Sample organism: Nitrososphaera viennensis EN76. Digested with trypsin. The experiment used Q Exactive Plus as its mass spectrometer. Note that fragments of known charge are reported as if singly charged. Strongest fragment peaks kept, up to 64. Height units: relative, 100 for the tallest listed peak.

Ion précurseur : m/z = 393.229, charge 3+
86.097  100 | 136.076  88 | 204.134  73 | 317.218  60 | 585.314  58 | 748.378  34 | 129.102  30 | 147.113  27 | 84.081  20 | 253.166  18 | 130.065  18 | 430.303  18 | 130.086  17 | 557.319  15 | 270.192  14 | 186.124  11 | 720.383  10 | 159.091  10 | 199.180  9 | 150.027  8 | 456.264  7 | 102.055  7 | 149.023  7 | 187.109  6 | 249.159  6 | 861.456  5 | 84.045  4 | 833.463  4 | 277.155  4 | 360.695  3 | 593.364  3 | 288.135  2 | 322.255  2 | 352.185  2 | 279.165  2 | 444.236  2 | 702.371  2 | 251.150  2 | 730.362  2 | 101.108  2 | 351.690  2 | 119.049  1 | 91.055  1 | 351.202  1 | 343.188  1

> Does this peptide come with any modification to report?
No, nothing to report.

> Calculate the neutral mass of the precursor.
The m/z less the proton mass (1.00728), all multiplied by 3, is 1176.665 Da.

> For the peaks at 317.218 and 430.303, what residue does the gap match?
The residue matching the gap of 113.085 is leucine or isoleucine (L/I), residue mass 113.084.

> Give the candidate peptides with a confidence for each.
LRWEYLLGK
Confidence: high, 99%
Other candidates: none

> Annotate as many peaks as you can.
mz,ion
147.113,y1
204.134,y2
317.218,y3
430.303,y4
593.364,y5
270.192,b2
585.314,b4
748.378,b5
861.456,b6
129.102,y1-H2O
130.086,y1-NH3
186.124,y2-H2O
187.109,y2-NH3
253.166,b2-NH3
730.362,b5-H2O
557.319,a4
720.383,a5
833.463,a6
249.159,YL-CO internal
277.155,YL internal
343.188,RW internal
84.045,imm E-H2O
84.081,imm K-NH3
86.097,imm L/I
101.108,imm K
102.055,imm E
136.076,imm Y
159.091,imm W

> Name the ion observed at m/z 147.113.
It is y1 at m/z 147.113: the last residue (K), charge 1+.

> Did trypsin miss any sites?
1 skipped, after R2.

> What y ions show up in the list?
y1, y2, y3, y4 and y5.